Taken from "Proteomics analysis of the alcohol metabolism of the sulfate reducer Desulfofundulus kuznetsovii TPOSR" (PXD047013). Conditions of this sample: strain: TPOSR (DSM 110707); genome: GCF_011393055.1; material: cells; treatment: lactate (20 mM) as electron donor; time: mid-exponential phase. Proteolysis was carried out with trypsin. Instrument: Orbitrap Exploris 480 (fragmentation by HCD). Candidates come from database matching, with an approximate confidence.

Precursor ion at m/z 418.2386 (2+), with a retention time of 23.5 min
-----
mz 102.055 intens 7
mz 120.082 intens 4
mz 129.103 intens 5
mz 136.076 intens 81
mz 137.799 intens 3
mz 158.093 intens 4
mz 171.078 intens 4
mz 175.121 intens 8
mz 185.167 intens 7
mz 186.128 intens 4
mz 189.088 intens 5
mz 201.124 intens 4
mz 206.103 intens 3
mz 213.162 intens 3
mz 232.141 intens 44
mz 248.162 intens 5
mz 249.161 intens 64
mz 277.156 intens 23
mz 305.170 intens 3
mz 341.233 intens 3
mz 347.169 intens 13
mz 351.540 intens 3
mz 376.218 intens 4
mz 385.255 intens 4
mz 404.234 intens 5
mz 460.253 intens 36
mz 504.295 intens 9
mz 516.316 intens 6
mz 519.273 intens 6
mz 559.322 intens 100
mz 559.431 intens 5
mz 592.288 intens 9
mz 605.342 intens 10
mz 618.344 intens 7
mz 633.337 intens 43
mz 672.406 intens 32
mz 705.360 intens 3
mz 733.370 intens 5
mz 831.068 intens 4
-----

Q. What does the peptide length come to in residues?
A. Peptide length = 7 residues.

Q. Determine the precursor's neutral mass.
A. 834.463 Da, calculated as (m/z − 1.00728) × 2.

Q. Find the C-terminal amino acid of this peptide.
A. Arginine, symbol R.

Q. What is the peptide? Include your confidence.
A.
#1 YLVLDGR - almost certain

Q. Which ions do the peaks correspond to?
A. [(559.322, "y5"), (136.076, "imm. Y"), (249.161, "a2"), (232.141, "y2"), (460.253, "y4"), (672.406, "y6"), (277.156, "b2"), (347.169, "y3"), (175.121, "y1"), (185.167, "internal LV-CO"), (158.093, "y1-NH3"), (213.162, "internal LV")]